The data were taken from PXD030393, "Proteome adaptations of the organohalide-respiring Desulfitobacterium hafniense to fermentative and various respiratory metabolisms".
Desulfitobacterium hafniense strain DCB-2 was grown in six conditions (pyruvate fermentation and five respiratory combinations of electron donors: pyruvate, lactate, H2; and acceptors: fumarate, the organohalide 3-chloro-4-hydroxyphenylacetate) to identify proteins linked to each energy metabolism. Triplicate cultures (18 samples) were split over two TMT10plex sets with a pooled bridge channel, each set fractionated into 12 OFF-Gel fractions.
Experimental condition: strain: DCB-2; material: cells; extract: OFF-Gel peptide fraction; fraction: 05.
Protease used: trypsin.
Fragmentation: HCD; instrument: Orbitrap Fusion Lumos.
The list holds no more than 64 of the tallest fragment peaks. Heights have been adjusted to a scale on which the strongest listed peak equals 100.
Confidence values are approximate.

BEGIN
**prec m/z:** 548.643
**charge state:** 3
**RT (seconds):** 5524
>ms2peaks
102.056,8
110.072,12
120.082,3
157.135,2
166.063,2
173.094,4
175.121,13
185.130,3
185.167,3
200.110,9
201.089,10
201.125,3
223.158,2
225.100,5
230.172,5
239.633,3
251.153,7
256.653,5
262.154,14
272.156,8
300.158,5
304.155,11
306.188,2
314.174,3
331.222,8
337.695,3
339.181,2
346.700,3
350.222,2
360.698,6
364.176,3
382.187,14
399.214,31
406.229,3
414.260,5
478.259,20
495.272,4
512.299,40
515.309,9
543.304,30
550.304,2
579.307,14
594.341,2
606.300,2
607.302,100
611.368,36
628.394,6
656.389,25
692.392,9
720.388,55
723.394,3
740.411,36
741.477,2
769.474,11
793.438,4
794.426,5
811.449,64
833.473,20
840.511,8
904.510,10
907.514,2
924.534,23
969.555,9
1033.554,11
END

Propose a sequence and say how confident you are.
[+229.1629]-TM[+15.9949]ELLAEVIHSR
How sure: very high, 99%

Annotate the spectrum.
175.121 [y1] | 262.154 [y2] | 399.214 [y3] | 200.110 [y3²⁺] | 512.299 [y4] | 256.653 [y4²⁺] | 611.368 [y5] | 306.188 [y5²⁺] | 740.411 [y6] | 811.449 [y7] | 406.229 [y7²⁺] | 924.534 [y8] | 331.222 [b1] | 478.259 [b2] | 607.302 [b3] | 720.388 [b4] | 833.473 [b5] | 904.510 [b6] | 1033.554 [b7] | 382.187 [y3-NH3] | 495.272 [y4-NH3] | 594.341 [y5-NH3] | 793.438 [y7-H2O] | 794.426 [y7-NH3] | 907.514 [y8-NH3] | 414.260 [b2-CH4SO] | 543.304 [b3-CH4SO] | 656.389 [b4-CH4SO] | 769.474 [b5-CH4SO] | 840.511 [b6-CH4SO] | 969.555 [b7-CH4SO] | 579.307 [a3] | 692.392 [a4] | 157.135 [int. LA-CO] | 173.094 [int. AE-CO] | 185.130 [int. LA] | 201.089 [int. AE] | 223.158 [int. IH-CO] | 225.100 [int. HS] | 251.153 [int. IH] | 300.158 [int. AEV] | 314.174 [int. LAE] | 350.222 [int. VIH] | 102.056 [imm(E)] | 110.072 [imm(H)] | 230.172 [intact tag]

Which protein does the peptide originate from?
Histidine biosynthesis bifunctional protein HisIE (hisI, B8FP25), residues 137 to 148.